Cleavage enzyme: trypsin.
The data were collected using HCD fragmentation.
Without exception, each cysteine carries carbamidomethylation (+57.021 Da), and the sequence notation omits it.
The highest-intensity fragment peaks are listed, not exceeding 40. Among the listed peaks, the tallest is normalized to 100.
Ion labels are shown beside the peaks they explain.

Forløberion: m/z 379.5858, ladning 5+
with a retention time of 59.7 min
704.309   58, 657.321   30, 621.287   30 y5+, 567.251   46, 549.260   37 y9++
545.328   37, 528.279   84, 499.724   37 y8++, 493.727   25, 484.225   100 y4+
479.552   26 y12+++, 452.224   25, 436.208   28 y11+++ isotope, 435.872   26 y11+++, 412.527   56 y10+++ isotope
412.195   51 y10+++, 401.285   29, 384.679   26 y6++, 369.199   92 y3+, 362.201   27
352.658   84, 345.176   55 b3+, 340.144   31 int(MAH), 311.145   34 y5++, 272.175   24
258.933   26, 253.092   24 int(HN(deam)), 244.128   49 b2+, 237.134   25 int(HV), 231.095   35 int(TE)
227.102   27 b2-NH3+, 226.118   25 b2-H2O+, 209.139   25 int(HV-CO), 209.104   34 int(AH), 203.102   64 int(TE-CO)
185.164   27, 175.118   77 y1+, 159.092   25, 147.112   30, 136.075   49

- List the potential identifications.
  - KDTIMAHVTEFHN(deam)GHR (prob. 0.99)

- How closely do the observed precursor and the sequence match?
  Calculated m/z: 379.5863; error: -1.3 ppm.

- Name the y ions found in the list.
  y1, y3, y4, y5, y6, y8, y9, y10, y11 and y12.